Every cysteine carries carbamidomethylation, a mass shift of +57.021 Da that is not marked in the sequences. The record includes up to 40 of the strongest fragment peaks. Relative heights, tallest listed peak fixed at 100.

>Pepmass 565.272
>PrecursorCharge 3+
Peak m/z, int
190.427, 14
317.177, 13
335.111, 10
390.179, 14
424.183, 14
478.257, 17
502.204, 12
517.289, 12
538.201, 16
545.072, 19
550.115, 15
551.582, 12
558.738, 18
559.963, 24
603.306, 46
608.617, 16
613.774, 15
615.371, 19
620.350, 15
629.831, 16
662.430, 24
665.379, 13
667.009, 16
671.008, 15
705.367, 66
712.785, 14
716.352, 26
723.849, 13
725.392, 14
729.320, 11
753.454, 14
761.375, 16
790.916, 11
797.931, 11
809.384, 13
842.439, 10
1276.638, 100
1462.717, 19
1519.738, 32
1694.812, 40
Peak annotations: {"y_6": 705.367, "y_8++ +LH": 478.257, "y_10++ +SY": 603.306, "y_11 +A": 1276.638, "y_12 +W": 1462.717, "y_13 +G": 1519.738}
Possible sequences:
1. SSGWASYLHSWSGLR (confidence 99%)
Elemental formula: C77H108N22O22
Bonds covered: 6 of 14
Protein: GRIP and coiled-coil domain-containing protein 2 (Gcc2, Q8CHG3)
Organism: Mus musculus
Order not shown by the fragments: S6-Y7, L8-H9, S10-R15

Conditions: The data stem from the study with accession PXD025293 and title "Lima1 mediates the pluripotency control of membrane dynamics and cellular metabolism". The specimen is from Mus musculus. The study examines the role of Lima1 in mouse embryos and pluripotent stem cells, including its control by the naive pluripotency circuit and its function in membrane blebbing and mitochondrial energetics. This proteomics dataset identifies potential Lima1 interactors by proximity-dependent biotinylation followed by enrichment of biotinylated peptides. The digesting enzyme was trypsin. The experiment used timsTOF Pro as its mass spectrometer. Peaks come from MaxQuant's processed lists, in which most multiply charged fragments are given as 1+.